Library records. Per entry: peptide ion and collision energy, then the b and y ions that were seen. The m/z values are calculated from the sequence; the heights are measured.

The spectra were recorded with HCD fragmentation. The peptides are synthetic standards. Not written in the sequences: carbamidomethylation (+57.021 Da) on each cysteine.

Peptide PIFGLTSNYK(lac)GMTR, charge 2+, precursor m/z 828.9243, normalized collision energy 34
175.119 100 y_1
211.144 30 b_2
276.167 14 y_2
358.213 5 b_3
415.234 9 b_4
464.229 10 y_4
664.345 10 y_5
827.408 6 y_6
830.441 25 b_8
941.451 8 y_7
993.504 5 b_9
1028.483 20 y_8
1129.531 29 y_9
1193.620 7 b_10
1242.615 10 y_10
1299.636 22 y_11
1381.682 6 b_12
1446.705 44 y_12
1482.730 8 b_13

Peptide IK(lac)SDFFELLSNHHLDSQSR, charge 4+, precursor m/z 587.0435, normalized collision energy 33
175.119 19 y_1
201.123 9 b_3^2+
262.151 5 y_2
314.207 33 b_2
401.239 7 b_3
421.709 18 y_7^2+
431.881 9 y_11^3+
469.576 4 y_12^3+
477.242 55 y_4
490.239 35 y_8^2+
516.266 27 b_4
547.260 14 y_9^2+
590.776 91 y_10^2+
592.269 40 y_5
647.318 100 y_11^2+
663.335 54 b_5
695.341 20 b_17^3+
703.860 75 y_12^2+
705.353 55 y_6
768.382 36 y_13^2+
810.403 21 b_6
841.916 14 y_14^2+
842.411 88 y_7
877.449 3 b_14^2+
915.450 3 y_15^2+
939.446 23 b_7
972.964 5 y_16^2+
979.470 15 y_8
1016.480 4 y_17^2+
1052.530 3 b_8
1093.513 7 y_9
1180.545 13 y_10
1293.629 5 y_11

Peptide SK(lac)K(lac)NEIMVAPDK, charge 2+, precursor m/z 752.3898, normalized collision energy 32
147.113 13 y_1
262.140 12 y_2
288.155 43 b_2
359.193 100 y_3
422.724 1 b_6^2+
430.230 71 y_4
451.736 1 y_8^2+
488.271 27 b_3
529.298 15 y_5
573.297 1 b_9^2+
602.314 4 b_4
608.816 1 y_10^2+
660.339 18 y_6
708.874 3 y_11^2+
731.357 8 b_5
773.423 16 y_7
844.441 4 b_6
902.465 6 y_8
975.482 3 b_7
1016.508 32 y_9
1074.550 2 b_8
1145.587 2 b_9
1216.624 33 y_10

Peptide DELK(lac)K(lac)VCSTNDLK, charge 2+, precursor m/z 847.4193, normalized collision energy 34
147.113 29 y_1
245.077 100 b_2
260.197 26 y_2
358.161 24 b_3
375.224 12 y_3
489.267 21 y_4
558.277 19 b_4
590.314 21 y_5
677.346 15 y_6

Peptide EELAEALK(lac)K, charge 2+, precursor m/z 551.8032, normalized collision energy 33
147.113 35 y_1
259.092 71 b_2
347.229 87 y_2
366.219 2 y_6^2+
372.177 11 b_3
443.214 3 b_4
460.313 33 y_3
531.350 81 y_4
572.256 3 b_5
660.393 77 y_5
731.430 100 y_6
844.514 41 y_7
973.556 3 y_8

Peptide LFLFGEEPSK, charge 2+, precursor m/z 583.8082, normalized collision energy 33
147.113 22 y_1
234.145 23 y_2
261.160 96 b_2
331.198 100 y_3
374.244 15 b_3
460.240 13 y_4
646.304 62 y_6
793.373 85 y_7
906.457 79 y_8
1053.525 10 y_9